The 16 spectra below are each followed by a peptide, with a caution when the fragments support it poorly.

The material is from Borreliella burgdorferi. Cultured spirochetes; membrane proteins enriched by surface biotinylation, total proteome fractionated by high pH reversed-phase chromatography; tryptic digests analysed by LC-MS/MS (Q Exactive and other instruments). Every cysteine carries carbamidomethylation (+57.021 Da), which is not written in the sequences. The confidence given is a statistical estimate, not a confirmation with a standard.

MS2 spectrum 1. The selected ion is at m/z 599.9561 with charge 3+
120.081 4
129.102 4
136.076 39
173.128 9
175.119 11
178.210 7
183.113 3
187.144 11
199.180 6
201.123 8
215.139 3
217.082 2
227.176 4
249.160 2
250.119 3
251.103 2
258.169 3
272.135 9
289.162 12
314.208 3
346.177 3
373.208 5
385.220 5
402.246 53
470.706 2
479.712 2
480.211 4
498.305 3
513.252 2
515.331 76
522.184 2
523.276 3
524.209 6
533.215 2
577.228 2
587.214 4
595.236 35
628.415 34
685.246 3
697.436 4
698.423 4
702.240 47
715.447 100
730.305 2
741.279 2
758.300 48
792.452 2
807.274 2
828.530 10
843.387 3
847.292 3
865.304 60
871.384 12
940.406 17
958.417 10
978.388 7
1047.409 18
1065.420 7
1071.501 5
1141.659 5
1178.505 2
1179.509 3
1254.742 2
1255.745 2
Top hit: unknown

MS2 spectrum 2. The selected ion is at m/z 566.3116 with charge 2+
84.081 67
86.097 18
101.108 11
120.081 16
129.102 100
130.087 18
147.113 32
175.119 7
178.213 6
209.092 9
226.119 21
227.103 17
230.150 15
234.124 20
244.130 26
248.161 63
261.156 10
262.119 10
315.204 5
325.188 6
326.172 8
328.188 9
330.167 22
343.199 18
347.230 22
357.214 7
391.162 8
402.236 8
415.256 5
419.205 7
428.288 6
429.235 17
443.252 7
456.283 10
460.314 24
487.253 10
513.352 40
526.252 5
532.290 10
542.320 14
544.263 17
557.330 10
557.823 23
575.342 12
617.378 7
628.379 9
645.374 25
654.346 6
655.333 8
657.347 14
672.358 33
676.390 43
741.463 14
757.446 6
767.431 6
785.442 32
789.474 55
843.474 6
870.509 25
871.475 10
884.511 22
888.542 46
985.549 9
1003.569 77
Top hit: KN(+0.98)KN(+0.98)IHFTK (0.99)
Matched peaks:
84.081  imm(K-NH3)
86.097  imm(L/I)
101.108  a1
120.081  imm(F)
129.102  y1-H2O
130.087  y1-NH3
147.113  y1
226.119  b2-H2O
227.103  b2-NH3
230.150  y2-H2O
244.130  b2
248.161  y2
357.214  int. KN(+0.98)I
487.253  b4
532.290  y4
645.374  y5
871.475  y7-NH3

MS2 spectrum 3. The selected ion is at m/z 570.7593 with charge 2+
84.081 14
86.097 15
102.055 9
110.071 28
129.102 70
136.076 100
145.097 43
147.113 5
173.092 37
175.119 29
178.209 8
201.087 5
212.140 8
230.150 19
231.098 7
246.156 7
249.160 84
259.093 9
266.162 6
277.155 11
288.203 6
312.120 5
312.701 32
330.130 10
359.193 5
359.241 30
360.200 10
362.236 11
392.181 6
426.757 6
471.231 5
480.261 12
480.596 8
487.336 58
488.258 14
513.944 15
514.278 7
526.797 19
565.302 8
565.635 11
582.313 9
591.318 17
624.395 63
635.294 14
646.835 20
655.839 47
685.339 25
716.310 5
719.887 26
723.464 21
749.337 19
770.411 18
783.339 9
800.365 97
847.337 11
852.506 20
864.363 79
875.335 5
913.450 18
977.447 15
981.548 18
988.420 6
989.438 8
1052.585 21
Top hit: YLDNM(+15.99)QNAR (0.99)
Matched peaks:
86.097  imm(L/I)
136.076  imm(Y)
175.119  y1
246.156  y2
249.160  a2
277.155  b2
360.200  y3
392.181  b3
471.231  y4-NH3
488.258  y4
635.294  y5
685.339  y6-CH4SO
749.337  y6
800.365  y7-CH4SO
847.337  y7-NH3
864.363  y7
913.450  y8-CH4SO
977.447  y8

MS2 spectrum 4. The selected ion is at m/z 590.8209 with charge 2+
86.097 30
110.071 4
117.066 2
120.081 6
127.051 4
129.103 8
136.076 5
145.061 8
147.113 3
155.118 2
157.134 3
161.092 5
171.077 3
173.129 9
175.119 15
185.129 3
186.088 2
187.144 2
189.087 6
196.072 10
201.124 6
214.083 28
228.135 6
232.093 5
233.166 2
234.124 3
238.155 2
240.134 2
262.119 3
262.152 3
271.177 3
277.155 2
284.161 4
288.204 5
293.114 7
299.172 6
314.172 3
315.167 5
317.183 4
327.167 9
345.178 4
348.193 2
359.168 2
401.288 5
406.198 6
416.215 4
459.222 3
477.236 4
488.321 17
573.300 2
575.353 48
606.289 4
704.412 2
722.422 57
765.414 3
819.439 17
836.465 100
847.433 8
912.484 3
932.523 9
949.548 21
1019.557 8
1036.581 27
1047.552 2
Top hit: (+42.01)-TSLNFSSLLR with an M+1 precursor (0.90)
Matched peaks:
86.097  imm(L/I)
120.081  imm(F)
173.129  int. SL-CO
175.119  y1
201.124  int. SL
228.135  int. LN
234.124  int. NF-CO
262.119  int. NF
271.177  y2-NH3
288.204  y2
315.167  int. SLN
401.288  y3
488.321  y4
575.353  y5
704.412  y6-H2O
722.422  y6
819.439  y7-NH3
836.465  y7
932.523  y8-NH3
949.548  y8
1019.557  y9-NH3
1036.581  y9

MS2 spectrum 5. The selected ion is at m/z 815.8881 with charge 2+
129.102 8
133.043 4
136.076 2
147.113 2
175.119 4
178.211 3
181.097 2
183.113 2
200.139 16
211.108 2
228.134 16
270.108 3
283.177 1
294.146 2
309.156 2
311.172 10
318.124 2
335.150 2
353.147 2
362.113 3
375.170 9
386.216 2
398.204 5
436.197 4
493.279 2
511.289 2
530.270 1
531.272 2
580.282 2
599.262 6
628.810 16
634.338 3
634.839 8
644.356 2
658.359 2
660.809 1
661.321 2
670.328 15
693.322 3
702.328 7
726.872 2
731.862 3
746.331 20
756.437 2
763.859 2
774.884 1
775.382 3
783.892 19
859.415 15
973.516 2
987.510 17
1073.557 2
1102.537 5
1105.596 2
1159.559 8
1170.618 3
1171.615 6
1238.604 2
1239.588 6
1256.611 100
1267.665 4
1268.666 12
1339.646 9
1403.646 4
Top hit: NLM(+15.99)PGDKIFYTCR (0.99)
Matched peaks:
133.043  imm(C(cam))
136.076  imm(Y)
175.119  y1
200.139  a2
211.108  b2-NH3
228.134  b2
270.108  int. PGD
311.172  b3-CH4SO
318.124  y2-NH3
335.150  y2
375.170  b3
398.204  int. PGDK
436.197  y3
511.289  int. PGDKI
580.282  y9²⁺
599.262  y4
628.810  y10²⁺
658.359  int. PGDKIF
670.328  y11-CH4SO²⁺
693.322  y11-H2O²⁺
702.328  y11²⁺
746.331  y5
783.892  prec-CH4SO²⁺
859.415  y6
987.510  y7
1102.537  y8
1159.559  y9
1238.604  y10-H2O
1239.588  y10-NH3
1256.611  y10
1339.646  y11-CH4SO
1403.646  y11

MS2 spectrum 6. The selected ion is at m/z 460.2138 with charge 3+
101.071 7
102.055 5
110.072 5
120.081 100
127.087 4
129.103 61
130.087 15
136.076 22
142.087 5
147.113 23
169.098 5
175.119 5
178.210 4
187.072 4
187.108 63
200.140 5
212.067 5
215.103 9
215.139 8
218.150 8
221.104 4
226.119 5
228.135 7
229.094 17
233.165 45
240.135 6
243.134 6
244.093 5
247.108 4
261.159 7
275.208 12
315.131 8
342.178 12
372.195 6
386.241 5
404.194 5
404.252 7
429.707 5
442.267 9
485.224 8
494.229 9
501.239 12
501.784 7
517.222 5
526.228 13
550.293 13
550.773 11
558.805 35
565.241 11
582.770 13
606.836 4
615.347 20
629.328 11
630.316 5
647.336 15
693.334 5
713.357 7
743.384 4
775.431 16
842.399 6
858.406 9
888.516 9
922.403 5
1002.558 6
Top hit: DVIEDNKENM(+15.99)R (0.99)
Matched peaks:
102.055  imm(E)
175.119  y1
187.108  a2
215.103  b2
372.195  y3-CH4SO
404.194  y6²⁺
494.229  y8-CH4SO²⁺
501.239  y4-CH4SO
517.222  y8-H2O²⁺
526.228  y8²⁺
550.773  y9-CH4SO²⁺
565.241  y4
582.770  y9²⁺
693.334  y5
743.384  y6-CH4SO
858.406  y7-CH4SO
922.403  y7

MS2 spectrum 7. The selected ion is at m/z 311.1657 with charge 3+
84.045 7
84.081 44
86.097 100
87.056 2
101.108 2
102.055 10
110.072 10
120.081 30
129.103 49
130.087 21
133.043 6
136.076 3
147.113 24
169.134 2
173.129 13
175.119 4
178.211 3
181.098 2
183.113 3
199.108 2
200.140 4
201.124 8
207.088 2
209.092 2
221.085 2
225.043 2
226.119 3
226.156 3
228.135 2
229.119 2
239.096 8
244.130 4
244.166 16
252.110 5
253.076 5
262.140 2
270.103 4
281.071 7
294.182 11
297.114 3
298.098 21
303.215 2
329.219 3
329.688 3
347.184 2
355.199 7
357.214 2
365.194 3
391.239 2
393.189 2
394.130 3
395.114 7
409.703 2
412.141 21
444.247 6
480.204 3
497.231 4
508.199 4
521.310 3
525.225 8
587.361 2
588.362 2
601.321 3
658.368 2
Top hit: ICHNLFK (0.99)
Matched peaks:
84.081  imm(K-NH3)
86.097  imm(L/I)
87.056  imm(N)
101.108  imm(K)
110.072  imm(H)
120.081  imm(F)
129.103  y1-H2O
130.087  y1-NH3
133.043  imm(C(cam))
147.113  y1
200.140  int. NL-CO
228.135  int. NL
252.110  int. HN
270.103  int. CH-CO
294.182  y2
298.098  int. CH
329.688  y5²⁺
365.194  int. HNL
393.189  b6²⁺
409.703  y6²⁺
412.141  int. CHN
497.231  a4
508.199  b4-NH3
521.310  y4
525.225  b4
658.368  y5

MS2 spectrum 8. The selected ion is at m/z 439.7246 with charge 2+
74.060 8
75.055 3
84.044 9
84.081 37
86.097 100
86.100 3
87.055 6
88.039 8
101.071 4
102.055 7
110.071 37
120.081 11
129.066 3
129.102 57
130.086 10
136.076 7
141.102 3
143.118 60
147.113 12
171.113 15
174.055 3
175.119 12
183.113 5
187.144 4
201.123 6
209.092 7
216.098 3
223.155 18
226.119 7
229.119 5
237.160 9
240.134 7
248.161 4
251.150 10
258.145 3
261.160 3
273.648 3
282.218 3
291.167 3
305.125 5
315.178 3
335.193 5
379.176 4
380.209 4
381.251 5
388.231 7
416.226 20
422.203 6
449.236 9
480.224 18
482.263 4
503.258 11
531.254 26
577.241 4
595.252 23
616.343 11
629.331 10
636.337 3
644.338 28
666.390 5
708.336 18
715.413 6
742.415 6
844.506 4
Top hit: GILDTGM(+15.99)R (0.99)
Matched peaks:
74.060  imm(T)
86.097  imm(L/I)
88.039  imm(D)
143.118  a2
171.113  b2
175.119  y1
305.125  y2-NH3
315.178  y3-CH4SO
379.176  y3
416.226  y4-CH4SO
480.224  y4
482.263  b5-H2O
531.254  y5-CH4SO
577.241  y5-H2O
595.252  y5
644.338  y6-CH4SO
708.336  y6

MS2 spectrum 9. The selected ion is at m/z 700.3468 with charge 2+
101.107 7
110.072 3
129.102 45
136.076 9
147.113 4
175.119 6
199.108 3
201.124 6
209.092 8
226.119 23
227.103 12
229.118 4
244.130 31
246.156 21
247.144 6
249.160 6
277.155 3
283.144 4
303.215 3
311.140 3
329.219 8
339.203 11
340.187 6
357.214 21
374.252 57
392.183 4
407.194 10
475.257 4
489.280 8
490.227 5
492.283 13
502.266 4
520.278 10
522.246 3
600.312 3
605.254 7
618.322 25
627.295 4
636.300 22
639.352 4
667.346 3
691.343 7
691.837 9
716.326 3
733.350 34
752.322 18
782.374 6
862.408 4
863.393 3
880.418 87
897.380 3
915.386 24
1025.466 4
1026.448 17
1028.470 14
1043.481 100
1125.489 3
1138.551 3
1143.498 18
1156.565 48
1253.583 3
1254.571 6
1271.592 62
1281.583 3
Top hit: KDIYFN(+0.98)EDARK (0.99)
Matched peaks:
101.107  a1
129.102  y1-H2O
136.076  imm(Y)
147.113  y1
201.124  int. DI-CO
226.119  b2-H2O
227.103  b2-NH3
229.118  int. DI
244.130  b2
249.160  int. IY-CO
277.155  int. IY
283.144  int. YF-CO
303.215  y2
311.140  int. YF
329.219  a3
339.203  b3-H2O
340.187  b3-NH3
357.214  b3
374.252  y3
392.183  int. DIY
489.280  y4
492.283  a4
502.266  b4-H2O
520.278  b4
522.246  y8²⁺
600.312  y5-H2O
618.322  y5
627.295  b10²⁺
636.300  y10²⁺
639.352  a5
667.346  b5
691.343  prec-H2O²⁺
691.837  prec-NH3²⁺
716.326  y6-NH3
733.350  y6
782.374  b6
862.408  y7-H2O
863.393  y7-NH3
880.418  y7
1025.466  y8-H2O
1026.448  b8
1043.481  y8
1138.551  y9-H2O
1156.565  y9
1253.583  b10
1254.571  y10-NH3
1271.592  y10

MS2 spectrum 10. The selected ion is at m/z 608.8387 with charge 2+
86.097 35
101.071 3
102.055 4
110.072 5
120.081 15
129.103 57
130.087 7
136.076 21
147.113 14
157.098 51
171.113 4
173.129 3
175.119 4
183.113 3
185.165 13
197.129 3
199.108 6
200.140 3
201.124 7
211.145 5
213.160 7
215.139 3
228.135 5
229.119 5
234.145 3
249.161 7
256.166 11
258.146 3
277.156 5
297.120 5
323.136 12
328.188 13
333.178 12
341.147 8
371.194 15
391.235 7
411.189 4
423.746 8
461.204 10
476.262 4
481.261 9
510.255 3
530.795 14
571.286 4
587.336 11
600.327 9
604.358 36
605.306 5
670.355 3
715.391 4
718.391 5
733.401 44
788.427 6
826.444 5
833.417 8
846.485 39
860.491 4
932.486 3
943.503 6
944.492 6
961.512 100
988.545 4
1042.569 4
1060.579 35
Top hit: (+42.01)-LVDLEGRPFK with an M+1 precursor (0.90)
Matched peaks:
86.097  imm(L/I)
102.055  imm(E)
120.081  imm(F)
129.103  y1-H2O
130.087  y1-NH3
147.113  y1
201.124  int. DL-CO
229.119  int. DL
277.156  y2-NH3
328.188  int. VDL
391.235  y3
423.746  y7²⁺
481.261  y8²⁺
530.795  y9²⁺
587.336  y5-NH3
604.358  y5
715.391  y6-H2O
733.401  y6
846.485  y7
943.503  y8-H2O
944.492  y8-NH3
961.512  y8
1042.569  y9-H2O
1060.579  y9

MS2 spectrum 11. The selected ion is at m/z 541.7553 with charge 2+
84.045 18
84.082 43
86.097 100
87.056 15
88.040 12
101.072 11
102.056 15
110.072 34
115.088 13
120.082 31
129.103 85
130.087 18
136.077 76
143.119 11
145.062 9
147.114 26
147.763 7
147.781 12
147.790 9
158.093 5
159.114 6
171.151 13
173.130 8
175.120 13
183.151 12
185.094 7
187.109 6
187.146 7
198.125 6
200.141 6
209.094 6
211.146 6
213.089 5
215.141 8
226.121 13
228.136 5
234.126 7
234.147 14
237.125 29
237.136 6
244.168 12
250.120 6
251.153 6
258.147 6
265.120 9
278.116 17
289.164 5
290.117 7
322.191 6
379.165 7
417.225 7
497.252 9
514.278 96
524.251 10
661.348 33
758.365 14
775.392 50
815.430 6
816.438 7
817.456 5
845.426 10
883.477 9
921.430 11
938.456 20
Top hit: (+42.01)-TYNFPQNR with an M+1 precursor (0.90)
Matched peaks:
84.045  imm(Q-NH3)
87.056  imm(N)
101.072  imm(Q)
120.082  imm(F)
136.077  imm(Y)
158.093  y1-NH3
175.120  y1
289.164  y2
417.225  y3
497.252  y4-NH3
514.278  y4
661.348  y5
758.365  y6-NH3
775.392  y6
921.430  y7-NH3
938.456  y7

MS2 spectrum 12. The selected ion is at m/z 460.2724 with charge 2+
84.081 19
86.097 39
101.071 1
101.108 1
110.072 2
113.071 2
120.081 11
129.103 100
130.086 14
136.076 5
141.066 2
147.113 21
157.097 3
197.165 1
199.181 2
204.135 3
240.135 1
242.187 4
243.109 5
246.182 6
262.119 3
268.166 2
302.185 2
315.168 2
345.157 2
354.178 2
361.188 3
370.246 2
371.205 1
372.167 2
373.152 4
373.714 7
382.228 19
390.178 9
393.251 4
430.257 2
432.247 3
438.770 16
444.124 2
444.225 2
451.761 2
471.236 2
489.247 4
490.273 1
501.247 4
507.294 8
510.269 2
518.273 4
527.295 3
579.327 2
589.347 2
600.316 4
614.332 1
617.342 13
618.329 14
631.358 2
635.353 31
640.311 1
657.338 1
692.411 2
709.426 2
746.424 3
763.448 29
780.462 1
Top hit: (+42.01)-IKQNFVK with an M+1 precursor (0.90)
Matched peaks:
84.081  imm(K-NH3)
86.097  imm(L/I)
101.071  imm(Q)
101.108  imm(K)
120.081  imm(F)
129.103  y1-H2O
130.086  y1-NH3
147.113  y1
243.109  int. QN
246.182  y2
262.119  int. NF
361.188  int. NFV
371.205  int. KQN
373.714  y6-NH3²⁺
382.228  y6²⁺
390.178  int. QNF
393.251  y3
489.247  int. QNFV
507.294  y4
518.273  int. KQNF
618.329  y5-NH3
635.353  y5
746.424  y6-NH3
763.448  y6

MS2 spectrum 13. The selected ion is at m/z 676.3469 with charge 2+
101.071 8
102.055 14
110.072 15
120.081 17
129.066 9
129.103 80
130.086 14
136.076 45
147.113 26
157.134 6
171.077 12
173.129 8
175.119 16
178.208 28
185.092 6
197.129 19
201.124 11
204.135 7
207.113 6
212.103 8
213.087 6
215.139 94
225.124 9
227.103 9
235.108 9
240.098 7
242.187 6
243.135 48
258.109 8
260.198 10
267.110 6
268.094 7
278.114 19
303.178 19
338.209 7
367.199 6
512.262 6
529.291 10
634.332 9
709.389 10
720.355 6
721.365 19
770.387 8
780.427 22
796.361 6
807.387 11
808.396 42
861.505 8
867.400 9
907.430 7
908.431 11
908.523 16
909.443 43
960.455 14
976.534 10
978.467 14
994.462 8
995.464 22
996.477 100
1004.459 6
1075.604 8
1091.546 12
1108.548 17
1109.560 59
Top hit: EILSTSSSW(+15.99)GLR (0.99)
Matched peaks:
102.055  a1
173.129  int. LS-CO
175.119  y1
201.124  int. LS
215.139  a2
225.124  b2-H2O
243.135  b2
338.209  b3-H2O
529.291  y4-H2O
634.332  y5
721.365  y6
808.396  y7
909.443  y8
978.467  y9-H2O
996.477  y9
1091.546  y10-H2O
1109.560  y10

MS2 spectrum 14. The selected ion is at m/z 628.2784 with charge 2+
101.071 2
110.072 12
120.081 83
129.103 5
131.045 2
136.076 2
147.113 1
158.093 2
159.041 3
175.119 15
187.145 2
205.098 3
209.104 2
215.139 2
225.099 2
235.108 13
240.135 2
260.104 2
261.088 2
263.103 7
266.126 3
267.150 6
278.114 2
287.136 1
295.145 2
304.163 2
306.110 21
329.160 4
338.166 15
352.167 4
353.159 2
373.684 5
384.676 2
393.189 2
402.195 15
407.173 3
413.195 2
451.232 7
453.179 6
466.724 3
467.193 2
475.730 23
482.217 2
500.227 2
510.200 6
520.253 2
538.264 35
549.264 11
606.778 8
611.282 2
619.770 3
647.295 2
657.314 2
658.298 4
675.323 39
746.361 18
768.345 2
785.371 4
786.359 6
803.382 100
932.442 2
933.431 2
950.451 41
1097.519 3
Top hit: (+42.01)-DFFGAHSFER with an M+1 precursor (0.90)
Matched peaks:
110.072  imm(H)
120.081  imm(F)
158.093  y1-NH3
175.119  y1
205.098  int. FG
209.104  int. AH
225.099  int. HS
235.108  int. SF
266.126  int. GAH
267.150  int. FF-CO
287.136  y2-NH3
295.145  int. FF
304.163  y2
329.160  y5-H2O²⁺
338.166  y5²⁺
352.167  int. FFG
353.159  int. GAHS
373.684  y6²⁺
393.189  y7-H2O²⁺
402.195  y7²⁺
413.195  int. FGAH
451.232  y3
466.724  y8-H2O²⁺
475.730  y8²⁺
520.253  y4-H2O
538.264  y4
549.264  y9²⁺
657.314  y5-H2O
658.298  y5-NH3
675.323  y5
746.361  y6
785.371  y7-H2O
786.359  y7-NH3
803.382  y7
932.442  y8-H2O
933.431  y8-NH3
950.451  y8
1097.519  y9

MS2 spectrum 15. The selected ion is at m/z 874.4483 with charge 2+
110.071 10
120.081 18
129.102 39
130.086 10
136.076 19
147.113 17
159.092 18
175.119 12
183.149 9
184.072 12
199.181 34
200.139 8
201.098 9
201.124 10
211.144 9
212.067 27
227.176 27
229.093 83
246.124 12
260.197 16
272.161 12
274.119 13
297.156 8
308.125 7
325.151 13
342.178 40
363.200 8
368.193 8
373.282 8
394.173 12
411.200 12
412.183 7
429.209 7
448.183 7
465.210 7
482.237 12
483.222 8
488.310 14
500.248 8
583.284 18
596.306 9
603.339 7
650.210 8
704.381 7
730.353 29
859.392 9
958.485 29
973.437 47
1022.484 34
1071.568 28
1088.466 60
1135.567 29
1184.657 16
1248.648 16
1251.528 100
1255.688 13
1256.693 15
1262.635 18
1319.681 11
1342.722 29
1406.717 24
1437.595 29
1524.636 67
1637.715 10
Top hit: NNLSALIM(+15.99)GNTDDILK (0.99)
Matched peaks:
129.102  y1-H2O
130.086  y1-NH3
147.113  y1
201.098  a2
212.067  b2-NH3
229.093  b2
260.197  y2
272.161  int. LSA
325.151  b3-NH3
342.178  b3
373.282  y3
411.200  b4-H2O
412.183  b4-NH3
429.209  b4
482.237  b5-H2O
483.222  b5-NH3
488.310  y4
500.248  b5
596.306  b6-NH3
603.339  y5
704.381  y6
958.485  y9-CH4SO
1022.484  y9
1071.568  y10-CH4SO
1135.567  y10
1184.657  y11-CH4SO
1248.648  y11
1255.688  y12-CH4SO
1256.693  y12-CH4SO M+1
1319.681  y12
1342.722  y13-CH4SO
1406.717  y13

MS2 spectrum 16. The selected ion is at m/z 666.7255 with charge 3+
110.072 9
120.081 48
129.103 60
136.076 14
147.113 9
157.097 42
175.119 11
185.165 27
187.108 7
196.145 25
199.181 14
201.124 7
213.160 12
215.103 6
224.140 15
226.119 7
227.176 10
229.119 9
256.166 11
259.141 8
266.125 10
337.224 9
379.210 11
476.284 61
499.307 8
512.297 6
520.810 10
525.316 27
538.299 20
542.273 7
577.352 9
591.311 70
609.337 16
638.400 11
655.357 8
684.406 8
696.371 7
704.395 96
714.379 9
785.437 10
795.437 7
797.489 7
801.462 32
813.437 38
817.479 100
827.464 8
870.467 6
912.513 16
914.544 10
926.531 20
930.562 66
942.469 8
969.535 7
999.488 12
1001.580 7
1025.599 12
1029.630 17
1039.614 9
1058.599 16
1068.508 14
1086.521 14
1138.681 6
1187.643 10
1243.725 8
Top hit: (+42.01)-LVEN(+0.98)KKDVVILLDSITR (0.65); alternatively (+42.01)-LVENKKDVVILLDSITR with an M+1 precursor (0.25)
Deamidation and a 13C precursor both add about 1 Da.
Matched peaks (top candidate):
175.119  y1
185.165  int. VI-CO
187.108  int. DV-CO
201.124  int. SI
213.160  int. VI
215.103  int. DV
227.176  a2
229.119  int. VE
259.141  y2-NH3
476.284  y4
591.311  y5
704.395  y6
817.479  y7
930.562  y8
969.535  b8
1029.630  y9
1243.725  y11